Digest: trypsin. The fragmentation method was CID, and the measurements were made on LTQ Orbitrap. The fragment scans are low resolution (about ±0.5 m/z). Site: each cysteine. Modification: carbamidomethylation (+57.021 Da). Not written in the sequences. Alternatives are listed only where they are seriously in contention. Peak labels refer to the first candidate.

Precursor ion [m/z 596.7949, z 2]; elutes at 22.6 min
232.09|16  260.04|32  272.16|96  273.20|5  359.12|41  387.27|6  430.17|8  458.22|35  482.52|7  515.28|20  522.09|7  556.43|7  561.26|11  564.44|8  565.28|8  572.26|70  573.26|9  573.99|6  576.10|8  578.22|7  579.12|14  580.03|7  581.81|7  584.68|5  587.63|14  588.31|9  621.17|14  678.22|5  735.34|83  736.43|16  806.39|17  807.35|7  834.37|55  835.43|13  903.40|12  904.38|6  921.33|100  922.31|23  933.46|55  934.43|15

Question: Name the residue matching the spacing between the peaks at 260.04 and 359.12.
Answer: The interval measures 99.08 and matches valine (V), residue mass 99.07.

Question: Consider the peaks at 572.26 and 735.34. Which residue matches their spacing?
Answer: The gap equals 163.08 and corresponds to tyrosine (Y), which has a residue mass of 163.06.

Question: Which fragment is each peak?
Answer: 272.16 (y2), 387.27 (y3), 515.28 (y5), 572.26 (y6), 735.34 (y7), 834.37 (y8), 933.46 (y9), 260.04 (b2), 359.12 (b3), 621.17 (b5), 678.22 (b6), 806.39 (b8), 921.33 (b9), 903.40 (b9-H2O), 232.09 (a2), 430.17 (a4), 458.22 (y4 or b4), 587.63 (precursor-H2O(2+)), 573.26 (y6 M+1), 736.43 (y7 M+1), 807.35 (b8 M+1), 835.43 (y8 M+1), 922.31 (b9 M+1), 934.43 (y9 M+1)

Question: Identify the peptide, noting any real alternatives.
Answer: CVVVYGGADPR, 99%

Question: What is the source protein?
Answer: Probable eukaryotic initiation factor 4A (Tb10.61.2130, Q388E8), residues 267 to 277.